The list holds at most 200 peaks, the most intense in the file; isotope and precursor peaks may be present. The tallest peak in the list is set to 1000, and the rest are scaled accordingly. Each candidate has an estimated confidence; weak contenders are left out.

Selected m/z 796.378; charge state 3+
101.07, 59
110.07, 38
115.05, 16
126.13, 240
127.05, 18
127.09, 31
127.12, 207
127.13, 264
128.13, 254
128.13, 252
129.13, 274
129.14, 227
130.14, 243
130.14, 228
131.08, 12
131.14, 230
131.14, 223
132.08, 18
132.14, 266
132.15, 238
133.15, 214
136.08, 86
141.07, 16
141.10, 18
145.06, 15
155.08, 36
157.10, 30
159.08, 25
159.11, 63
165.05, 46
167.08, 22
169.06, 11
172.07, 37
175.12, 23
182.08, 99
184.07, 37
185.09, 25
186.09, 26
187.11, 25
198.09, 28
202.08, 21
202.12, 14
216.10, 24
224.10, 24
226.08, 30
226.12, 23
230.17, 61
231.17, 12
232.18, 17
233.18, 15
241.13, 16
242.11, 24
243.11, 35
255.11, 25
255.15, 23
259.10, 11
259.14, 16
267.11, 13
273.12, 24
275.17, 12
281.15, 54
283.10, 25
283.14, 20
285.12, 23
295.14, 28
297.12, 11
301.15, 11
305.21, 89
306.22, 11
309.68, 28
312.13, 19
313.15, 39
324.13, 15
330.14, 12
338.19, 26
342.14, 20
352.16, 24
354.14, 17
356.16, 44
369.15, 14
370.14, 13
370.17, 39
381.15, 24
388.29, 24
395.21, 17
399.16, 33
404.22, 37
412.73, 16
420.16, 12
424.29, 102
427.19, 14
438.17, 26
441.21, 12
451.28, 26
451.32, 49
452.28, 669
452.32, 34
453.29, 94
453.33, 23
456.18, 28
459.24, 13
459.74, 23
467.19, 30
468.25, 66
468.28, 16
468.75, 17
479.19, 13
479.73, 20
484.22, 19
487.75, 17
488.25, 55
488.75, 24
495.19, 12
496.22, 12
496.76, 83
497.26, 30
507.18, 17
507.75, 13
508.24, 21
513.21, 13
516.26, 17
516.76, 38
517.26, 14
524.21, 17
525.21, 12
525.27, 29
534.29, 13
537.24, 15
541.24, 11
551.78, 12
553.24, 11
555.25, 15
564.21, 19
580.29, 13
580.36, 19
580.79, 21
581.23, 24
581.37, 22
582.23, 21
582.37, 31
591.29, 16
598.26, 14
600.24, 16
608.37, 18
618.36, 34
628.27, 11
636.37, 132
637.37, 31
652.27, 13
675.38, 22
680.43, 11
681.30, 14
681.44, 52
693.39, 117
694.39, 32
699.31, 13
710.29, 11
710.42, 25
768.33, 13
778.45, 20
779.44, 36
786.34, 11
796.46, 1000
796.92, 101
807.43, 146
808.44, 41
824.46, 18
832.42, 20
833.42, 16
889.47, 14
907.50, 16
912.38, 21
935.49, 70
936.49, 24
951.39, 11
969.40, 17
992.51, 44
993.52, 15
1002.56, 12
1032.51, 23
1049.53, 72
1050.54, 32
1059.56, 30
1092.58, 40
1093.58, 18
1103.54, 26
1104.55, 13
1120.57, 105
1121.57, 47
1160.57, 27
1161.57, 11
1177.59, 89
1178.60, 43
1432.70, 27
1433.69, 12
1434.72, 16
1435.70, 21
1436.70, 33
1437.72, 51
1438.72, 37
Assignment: [TMTpro]-FPSGNQGGAGPSQGSGGGTGGSVY, probability 90%
Modifications: a TMTpro tag on the N-terminus; Share of listed intensity explained: 66%; Bonds covered: 11 of 23; Protein: Transitional endoplasmic reticulum ATPase (Vcp, Q01853); Protein positions: 773-796; Species: Mus musculus; Peptide ends: one end was not made by the enzyme; Order not shown by the fragments: P2-S3, P11-S22
Peak identities: 101.07 = imm(Q) | 115.05 = int(GG) | 126.13 = reporter | 127.05 = int(SG-H2O) | 127.09 = int(GP-CO) | 127.12 = reporter | 127.13 = reporter | 128.13 = reporter | 128.13 = reporter | 129.13 = reporter | 129.14 = reporter | 130.14 = reporter | 130.14 = reporter | 131.08 = int(GT-CO) | 131.14 = reporter | 131.14 = reporter | 132.14 = reporter | 132.15 = reporter | 133.15 = reporter | 136.08 = imm(Y) | 141.07 = int(GT-H2O) | 145.06 = int(SG) | 155.08 = int(GP) | 157.10 = int(PS-CO) | 159.08 = int(GT) | 159.11 = int(SV-CO) | 167.08 = int(PS-H2O) | 172.07 = int(GN) | 182.08 = y1+ | 184.07 = int(GSG-H2O) | 185.09 = int(PS) | 186.09 = int(QG) | 187.11 = int(SV) | 198.09 = int(SQ-H2O) | 202.08 = int(GSG) | 216.10 = int(SQ) | 224.10 = int(PSG-H2O) | 226.12 = int(AGP) | 242.11 = int(PSG) | 243.11 = int(NQ) | 255.11 = int(SQG-H2O) | 259.10 = int(SGN) | 273.12 = int(SQG) | 281.15 = y2+ | 283.14 = int(GAGP) | 295.14 = int(PSQ-H2O) | 301.15 = int(GGSV) | 305.21 = whole tag | 306.22 = whole tag 13C | 313.15 = int(PSQ) | 330.14 = int(QGSG) | 356.16 = int(PSGN) | 370.17 = int(GPSQ) | 424.29 = a1+ | 452.28 = b1+ | 453.29 = b1+ 13C | 484.22 = int(PSGNQ) | 541.24 = int(PSGNQG) | 608.37 = a3+ | 618.36 = b3-H2O+ | 636.37 = b3+ | 637.37 = b3+ 13C | 675.38 = b4-H2O+ | 693.39 = b4+ | 694.39 = b4+ 13C | 779.44 = a5+ | 807.43 = b5+ | 808.44 = b5+ 13C | 907.50 = a6+ | 935.49 = b6+ | 936.49 = b6+ 13C | 992.51 = b7+ | 993.52 = b7+ 13C | 1032.51 = b8-NH3+ | 1049.53 = b8+ | 1050.54 = b8+ 13C | 1092.58 = a9+ | 1093.58 = a9+ 13C | 1103.54 = b9-NH3+ | 1104.55 = b9-NH3+ 13C | 1120.57 = b9+ | 1121.57 = b9+ 13C | 1160.57 = b10-NH3+ | 1161.57 = b10-NH3+ 13C | 1177.59 = b10+ | 1178.60 = b10+ 13C

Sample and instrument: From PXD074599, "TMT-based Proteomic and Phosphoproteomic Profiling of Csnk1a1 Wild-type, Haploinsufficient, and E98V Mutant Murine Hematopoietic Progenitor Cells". This sample is of Mus musculus origin. The sample: material: hematopoietic progenitor cells; extract: total proteome; mixed genotypes: Csnk1a1 wild type, heterozygous floxed, haploinsufficient, E98V mutant; fraction: 28. The protease used was trypsin. Instrument: Orbitrap Exploris 480; fragmentation: HCD.